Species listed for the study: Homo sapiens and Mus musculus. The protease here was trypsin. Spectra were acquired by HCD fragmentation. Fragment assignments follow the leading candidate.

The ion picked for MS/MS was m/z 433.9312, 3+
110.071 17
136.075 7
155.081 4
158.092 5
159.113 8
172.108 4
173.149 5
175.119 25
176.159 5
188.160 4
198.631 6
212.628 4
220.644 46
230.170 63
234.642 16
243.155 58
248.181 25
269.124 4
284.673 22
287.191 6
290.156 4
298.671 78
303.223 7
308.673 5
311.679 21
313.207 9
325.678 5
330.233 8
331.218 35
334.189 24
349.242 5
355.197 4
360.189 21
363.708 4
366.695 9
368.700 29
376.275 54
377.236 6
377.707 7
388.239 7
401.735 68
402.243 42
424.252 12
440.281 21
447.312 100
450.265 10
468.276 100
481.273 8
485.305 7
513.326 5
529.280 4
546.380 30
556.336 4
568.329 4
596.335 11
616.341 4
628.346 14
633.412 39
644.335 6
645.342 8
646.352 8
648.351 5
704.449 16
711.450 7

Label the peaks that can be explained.
y1 +K(+229.16) at 376.275, y2 +A at 447.312, y3 +V at 546.380, y4 +S at 633.412, y5 +A at 704.449, b4 at 596.335, b4^2 at 298.671, b5^2 +A at 334.189, b6^2 +S at 377.707, b6-H2O^2 at 368.700, Imm-H at 110.071, whole tag at 230.170

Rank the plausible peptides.
(+229.16)-AHSAASVAK(+229.16)
Estimated confidence: probable
Alternative assignments: none

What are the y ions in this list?
y1, y2, y3, y4 and y5.

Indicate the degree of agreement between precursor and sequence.
We calculate m/z 433.9310, so the error is +0.4 ppm.